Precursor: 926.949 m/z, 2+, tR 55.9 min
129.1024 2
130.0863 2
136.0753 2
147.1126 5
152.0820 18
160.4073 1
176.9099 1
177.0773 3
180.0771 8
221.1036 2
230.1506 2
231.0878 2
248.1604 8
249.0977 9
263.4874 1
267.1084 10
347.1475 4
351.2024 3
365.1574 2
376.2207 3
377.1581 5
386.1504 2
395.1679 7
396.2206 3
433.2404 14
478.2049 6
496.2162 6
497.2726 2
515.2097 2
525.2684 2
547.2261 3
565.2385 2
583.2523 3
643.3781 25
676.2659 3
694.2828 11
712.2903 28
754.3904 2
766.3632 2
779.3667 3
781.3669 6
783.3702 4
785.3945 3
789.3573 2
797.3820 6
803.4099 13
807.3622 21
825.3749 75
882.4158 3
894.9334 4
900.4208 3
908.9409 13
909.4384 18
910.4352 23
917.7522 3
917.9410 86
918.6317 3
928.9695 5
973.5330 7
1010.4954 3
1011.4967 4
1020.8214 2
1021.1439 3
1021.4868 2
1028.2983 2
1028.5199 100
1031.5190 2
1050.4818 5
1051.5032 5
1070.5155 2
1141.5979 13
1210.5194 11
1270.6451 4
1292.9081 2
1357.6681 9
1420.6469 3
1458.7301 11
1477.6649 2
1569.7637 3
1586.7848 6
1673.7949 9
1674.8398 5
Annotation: y1 = 147.1126; y2 = 248.1604; y3 = 376.2207; y4 = 433.2404; y6 = 643.3781; y7 = 803.4099; y9 = 1028.5199; y10 = 1141.5979; y11 = 1270.6451; y12 = 1357.6681; y13 = 1458.7301; y14 = 1586.7848; b1 = 180.0771; b2 = 267.1084; b3 = 395.1679; b4 = 496.2162; b5 = 583.2523; b6 = 712.2903; b7 = 825.3749; b9 = 1050.4818; b10 = 1210.5194; b12 = 1420.6469; b13 = 1477.6649; y1-H2O = 129.1024; y1-NH3 = 130.0863; y2-H2O = 230.1506; y7-H2O = 785.3945; y9-NH3 = 1011.4967; y14-NH3 = 1569.7637; b2-H2O = 249.0977; b3-H2O = 377.1581; b4-H2O = 478.2049; b5-H2O = 565.2385; b6-H2O = 694.2828; b7-H2O = 807.3622; a1 = 152.0820; a7 = 797.3820; p-H2O^2+ = 917.9410; int(PQC[+57.0215]) = 386.1504; int(PLGQT) = 497.2726
Peptide matches:
1. [+42.0106]-HSQTSEIPQC[+57.0215]PLGQTK 0.85
Matched intensity: 77% | Bond coverage: 13 of 15 | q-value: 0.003 | Protein match: Let-2 (WBGene00107315, A0A2A6C679) | Location: 1533-1548

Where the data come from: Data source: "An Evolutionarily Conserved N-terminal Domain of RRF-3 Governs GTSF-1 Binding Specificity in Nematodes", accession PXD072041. Species in the dataset: Caenorhabditis briggsae and Pristionchus pacificus. The sample: material: whole animals (gravid adults); genotype: wild type; treatment: IgG control (rabbit IgG); time: adult; extract: immunoprecipitation. The sample was digested using trypsin. MS/MS on Q Exactive Plus, fragmentation by HCD.